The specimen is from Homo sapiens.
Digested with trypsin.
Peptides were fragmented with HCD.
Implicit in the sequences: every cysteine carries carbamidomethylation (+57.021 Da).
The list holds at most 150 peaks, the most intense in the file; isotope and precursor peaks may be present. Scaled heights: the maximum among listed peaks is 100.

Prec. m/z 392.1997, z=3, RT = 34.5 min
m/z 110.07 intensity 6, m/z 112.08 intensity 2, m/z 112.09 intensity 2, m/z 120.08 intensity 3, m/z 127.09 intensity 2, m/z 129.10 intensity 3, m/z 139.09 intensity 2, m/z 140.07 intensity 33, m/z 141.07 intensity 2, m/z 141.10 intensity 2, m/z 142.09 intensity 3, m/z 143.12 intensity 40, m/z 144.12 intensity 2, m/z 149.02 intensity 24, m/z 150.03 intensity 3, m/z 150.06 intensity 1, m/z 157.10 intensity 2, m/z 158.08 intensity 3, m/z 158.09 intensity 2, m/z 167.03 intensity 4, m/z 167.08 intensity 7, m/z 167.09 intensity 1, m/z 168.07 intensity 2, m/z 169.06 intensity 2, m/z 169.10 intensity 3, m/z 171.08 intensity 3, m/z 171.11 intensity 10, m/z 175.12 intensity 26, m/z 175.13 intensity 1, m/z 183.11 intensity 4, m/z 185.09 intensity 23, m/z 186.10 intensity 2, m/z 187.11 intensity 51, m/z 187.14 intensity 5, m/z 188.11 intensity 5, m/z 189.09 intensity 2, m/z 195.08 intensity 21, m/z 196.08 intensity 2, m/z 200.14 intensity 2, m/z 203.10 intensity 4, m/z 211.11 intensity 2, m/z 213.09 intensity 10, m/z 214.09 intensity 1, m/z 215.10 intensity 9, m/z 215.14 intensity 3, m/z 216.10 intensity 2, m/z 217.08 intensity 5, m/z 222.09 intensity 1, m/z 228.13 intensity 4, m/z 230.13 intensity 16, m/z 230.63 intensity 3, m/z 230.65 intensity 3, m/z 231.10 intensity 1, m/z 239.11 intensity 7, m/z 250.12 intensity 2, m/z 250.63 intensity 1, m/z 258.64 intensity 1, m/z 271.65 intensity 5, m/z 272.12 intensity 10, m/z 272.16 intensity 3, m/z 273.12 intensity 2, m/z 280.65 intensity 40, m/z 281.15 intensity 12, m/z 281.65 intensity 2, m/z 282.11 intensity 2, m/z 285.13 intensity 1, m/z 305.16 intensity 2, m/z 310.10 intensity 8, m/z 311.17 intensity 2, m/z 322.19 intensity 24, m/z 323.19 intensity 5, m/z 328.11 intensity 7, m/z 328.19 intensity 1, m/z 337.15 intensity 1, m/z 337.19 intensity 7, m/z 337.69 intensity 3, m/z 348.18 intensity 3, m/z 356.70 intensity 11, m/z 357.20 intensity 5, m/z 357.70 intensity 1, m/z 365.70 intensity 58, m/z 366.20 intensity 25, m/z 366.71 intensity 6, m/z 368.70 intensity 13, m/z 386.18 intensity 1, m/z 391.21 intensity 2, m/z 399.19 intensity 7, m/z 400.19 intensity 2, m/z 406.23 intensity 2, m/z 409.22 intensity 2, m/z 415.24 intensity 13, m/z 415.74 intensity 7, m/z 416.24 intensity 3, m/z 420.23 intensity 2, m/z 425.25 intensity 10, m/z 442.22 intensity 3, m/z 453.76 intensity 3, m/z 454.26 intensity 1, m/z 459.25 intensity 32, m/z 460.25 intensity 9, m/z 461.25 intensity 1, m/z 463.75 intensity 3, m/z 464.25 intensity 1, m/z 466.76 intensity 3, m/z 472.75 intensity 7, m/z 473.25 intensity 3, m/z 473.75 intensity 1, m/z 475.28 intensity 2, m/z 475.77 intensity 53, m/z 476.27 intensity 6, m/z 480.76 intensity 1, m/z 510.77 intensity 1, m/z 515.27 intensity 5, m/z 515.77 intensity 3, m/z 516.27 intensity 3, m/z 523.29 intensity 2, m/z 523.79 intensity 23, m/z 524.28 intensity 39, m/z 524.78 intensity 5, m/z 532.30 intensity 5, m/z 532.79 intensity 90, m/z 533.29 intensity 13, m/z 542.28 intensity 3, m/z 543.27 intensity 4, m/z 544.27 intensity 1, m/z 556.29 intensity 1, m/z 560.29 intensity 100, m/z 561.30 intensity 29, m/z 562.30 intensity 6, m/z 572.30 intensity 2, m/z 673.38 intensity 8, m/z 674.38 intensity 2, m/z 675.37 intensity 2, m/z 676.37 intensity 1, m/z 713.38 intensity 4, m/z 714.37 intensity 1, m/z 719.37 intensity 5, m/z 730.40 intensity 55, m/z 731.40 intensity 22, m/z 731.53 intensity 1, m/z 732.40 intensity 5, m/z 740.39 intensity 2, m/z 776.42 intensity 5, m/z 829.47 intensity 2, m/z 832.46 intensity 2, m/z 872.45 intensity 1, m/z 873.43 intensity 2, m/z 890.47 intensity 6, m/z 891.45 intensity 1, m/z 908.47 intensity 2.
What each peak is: 110.07: immonium H, 112.09: immonium R-NH3, 120.08: immonium F, 129.10: internal-VG-CO, 143.12: internal-GI-CO, 144.12: internal-GI-CO isotope, 157.10: internal-VG, 158.09: y1-NH3, 171.11: internal-GI, 175.12: y1, 187.11: internal-DV-CO, 187.14: internal-IT-CO, 188.11: internal-DV-CO isotope, 189.09: internal-TD-CO, 203.10: a2, 213.09: b2-H2O, 214.09: b2-H2O isotope, 215.10: internal-DV, 215.14: internal-IT, 217.08: internal-TD, 230.13: y3++, 230.63: y3++ isotope, 231.10: b2, 239.11: internal-TH, 271.65: y4-H2O++, 272.12: internal-DVG, 272.16: internal-GIT, 273.12: internal-DVG isotope, 280.65: y4++, 281.15: y4++ isotope, 281.65: y4++ 2nd isotope, 285.13: internal-HF, 305.16: y2-NH3, 322.19: y2, 323.19: y2 isotope, 328.11: b3-H2O, 328.19: y5-H2O++, 337.19: y5++, 337.69: y5++ isotope, 356.70: y6-H2O++, 357.20: y6-H2O++ isotope, 357.70: y6-H2O++ 2nd isotope, 365.70: y6++, 366.20: y6++ isotope, 366.71: y6++ 2nd isotope, 386.18: internal-THF, 406.23: y7-H2O++, 409.22: internal-GITH, 415.24: y7++, 415.74: y7++ isotope, 416.24: y7++ 2nd isotope, 442.22: y3-NH3, 459.25: y3, 460.25: y3 isotope, 461.25: y3 2nd isotope, 463.75: y8-H2O++, 464.25: y8-H2O++ isotope, 472.75: y8++, 473.25: y8++ isotope, 473.75: y8++ 2nd isotope, 542.28: y4-H2O, 543.27: y4-NH3, 560.29: y4, 561.30: y4 isotope, 562.30: y4 2nd isotope, 673.38: y5, 674.38: y5 isotope, 713.38: y6-NH3, 714.37: y6-NH3 isotope, 730.40: y6, 731.40: y6 isotope, 732.40: y6 2nd isotope, 829.47: y7
Likeliest peptide: Q(deam)TDVGITHFR - 0.99
Mods: deamidation on Q1; Formula: C51H79N15O17; Calculated mass: 1173.5778 Da; Intensity explained: 60%; Source protein: Pre-mRNA-processing-splicing factor 8 (PRPF8, Q6P2Q9); Taxon: Homo sapiens; Neutral mass: 1173.577 Da; Order taken from the database: Q1-T2